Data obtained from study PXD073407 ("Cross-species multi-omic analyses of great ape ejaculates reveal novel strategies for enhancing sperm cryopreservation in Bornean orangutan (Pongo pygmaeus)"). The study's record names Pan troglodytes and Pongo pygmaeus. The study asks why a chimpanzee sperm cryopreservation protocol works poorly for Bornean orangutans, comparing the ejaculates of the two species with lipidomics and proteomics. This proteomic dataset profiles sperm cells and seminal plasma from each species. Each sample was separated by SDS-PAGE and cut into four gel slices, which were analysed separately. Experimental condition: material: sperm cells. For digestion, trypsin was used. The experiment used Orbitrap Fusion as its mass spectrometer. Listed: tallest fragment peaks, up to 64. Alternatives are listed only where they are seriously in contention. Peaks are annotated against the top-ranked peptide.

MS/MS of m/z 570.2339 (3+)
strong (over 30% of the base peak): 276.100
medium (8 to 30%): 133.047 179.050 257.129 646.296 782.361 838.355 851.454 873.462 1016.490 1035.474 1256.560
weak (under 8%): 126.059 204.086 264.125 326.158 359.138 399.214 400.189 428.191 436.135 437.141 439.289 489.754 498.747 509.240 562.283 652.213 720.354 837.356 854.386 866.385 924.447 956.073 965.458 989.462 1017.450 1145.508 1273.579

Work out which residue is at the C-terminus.
C = cysteine.

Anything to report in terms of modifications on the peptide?
Yes, the following: carbamidomethylation on C6, carbamidomethylation on C11 and carbamidomethylation on C13.

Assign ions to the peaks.
y2 (276.100) | y1 (179.050) | b8 (1017.450) | y3 (436.135) | b9 (1145.508) | b7 (854.386) | b7-NH3 (837.356) | internal-PC[Carbamidomethyl]T (359.138) | b10 (1273.579) | a8 (989.462)

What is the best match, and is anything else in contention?
TEHKPC[Carbamidomethyl]TYQQC[Carbamidomethyl]PC[Carbamidomethyl]
Estimated probability: 99%

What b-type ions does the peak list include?
b7, b8, b9 and b10.

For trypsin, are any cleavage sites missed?
It has none.

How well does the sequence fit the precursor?
The deviation from the calculated m/z of 570.2341 is -0.3 ppm.

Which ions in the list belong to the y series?
y1, y2 and y3.